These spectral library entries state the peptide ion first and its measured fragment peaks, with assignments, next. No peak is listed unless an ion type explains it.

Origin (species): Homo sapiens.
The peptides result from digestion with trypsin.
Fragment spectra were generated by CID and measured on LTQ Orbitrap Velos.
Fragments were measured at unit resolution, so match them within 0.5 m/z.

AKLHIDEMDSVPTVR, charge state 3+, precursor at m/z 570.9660
469.81[93] (b8^2+)
472.30[1000] (y4)
473.30[207] (y4 isotope)
527.44[172] (b9^2+)
545.38[47] (b5-18)
611.42[347] (b11-18^2+)
620.48[743] (b11^2+)
658.35[91] (y6)
659.35[30] (y6 isotope)
773.41[71] (y7)
807.48[40] (b7)
Certainty: almost certain

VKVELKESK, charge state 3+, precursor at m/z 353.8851
129.05[328] (y1-18)
147.16[23] (y1)
216.14[28] (y2-18)
228.21[63] (b2)
234.10[198] (y2)
302.78[742] (y5^2+)
309.28[25] (b3-18)
327.32[42] (b3)
363.17[69] (y3)
364.25[21] (y3 isotope)
367.36[43] (y6^2+)
413.92[132] (b7^2+)
416.87[1000] (y7^2+)
456.32[157] (b4)
472.02[226] (y8-18^2+)
480.98[645] (y8^2+)
491.33[71] (y4)
569.47[23] (b5)
604.42[101] (y5)
605.38[36] (y5 isotope)
733.48[34] (y6)
832.55[24] (y7)
Certainty: almost certain

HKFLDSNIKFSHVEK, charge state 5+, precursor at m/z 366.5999
110.07[158] (immonium H)
119.96[248] (immonium F)
147.05[193] (y1)
258.16[303] (y2-18)
263.83[168] (b4^2+)
276.13[294] (y2)
321.28[201] (b5^2+)
375.25[302] (y3)
413.11[331] (b3)
435.28[1000] (y11^3+)
437.66[396] (y7^2+)
478.30[152] (b8^2+)
485.77[976] (b12^3+)
599.41[168] (y5)
652.56[180] (y11^2+)
Certainty: almost certain

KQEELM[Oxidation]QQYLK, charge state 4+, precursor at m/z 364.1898
258.17[150] (b4^2+)
413.92[672] (y6^2+)
470.42[165] (y7^2+)
515.31[1000] (b4)
679.42[41] (y5)
Certainty: highly likely

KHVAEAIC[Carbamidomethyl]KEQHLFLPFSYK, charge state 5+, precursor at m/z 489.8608
321.28[521] (y5^2+)
375.39[91] (b7^2+)
397.27[408] (y3)
398.41[93] (y3 isotope)
436.40[57] (b4)
455.25[81] (b8^2+)
515.74[225] (b13^3+)
544.33[283] (y4)
548.28[45] (b5-17)
564.88[1000] (b14^3+)
602.64[998] (b15^3+)
619.36[54] (b6-17)
623.42[68] (y5-18)
641.37[652] (y5)
642.41[244] (y5 isotope)
670.92[150] (y16^3+)
754.53[52] (y6)
Certainty: almost certain